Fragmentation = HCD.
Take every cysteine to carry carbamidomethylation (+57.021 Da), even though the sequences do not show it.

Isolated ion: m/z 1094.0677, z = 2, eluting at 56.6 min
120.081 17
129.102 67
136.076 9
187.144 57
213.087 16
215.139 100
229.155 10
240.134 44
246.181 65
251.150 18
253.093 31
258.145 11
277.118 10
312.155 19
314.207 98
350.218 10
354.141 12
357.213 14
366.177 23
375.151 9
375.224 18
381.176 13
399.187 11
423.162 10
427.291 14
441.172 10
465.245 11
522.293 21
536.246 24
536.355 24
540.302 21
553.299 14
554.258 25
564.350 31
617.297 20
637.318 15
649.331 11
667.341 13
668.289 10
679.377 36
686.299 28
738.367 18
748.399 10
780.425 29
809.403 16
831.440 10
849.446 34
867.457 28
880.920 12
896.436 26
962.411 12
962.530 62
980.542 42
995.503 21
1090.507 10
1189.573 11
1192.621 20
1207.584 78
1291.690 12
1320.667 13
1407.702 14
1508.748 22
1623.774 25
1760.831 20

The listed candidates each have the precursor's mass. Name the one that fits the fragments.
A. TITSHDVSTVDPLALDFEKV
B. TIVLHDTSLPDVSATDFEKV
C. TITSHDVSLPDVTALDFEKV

(B)

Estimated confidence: very high, 99%
Peak identities:
120.081: imm F
187.144: a2
213.087: PD internal
215.139: b2
229.155: y2-NH3
240.134: EK-H2O internal
246.181: y2
251.150: LH internal
253.093: HD internal
258.145: EK internal
277.118: FE internal
312.155: PDV internal
314.207: b3
350.218: VLH internal
354.141: HDT internal
357.213: y3-H2O
366.177: LHD internal
375.151: SATD internal
375.224: y3
399.187: PDVS internal
427.291: b4
441.172: HDTS internal
465.245: VLHD internal
522.293: y4
536.355: a5
564.350: b5
637.318: y5
679.377: b6
738.367: y6
780.425: b7
809.403: y7
849.446: b8-H2O
867.457: b8
880.920: y16^2+
896.436: y8
962.530: b9-H2O
980.542: b9
995.503: y9
1189.573: y11-H2O
1192.621: b11
1207.584: y11
1291.690: b12
1320.667: y12
1407.702: y13
1508.748: y14
1623.774: y15
1760.831: y16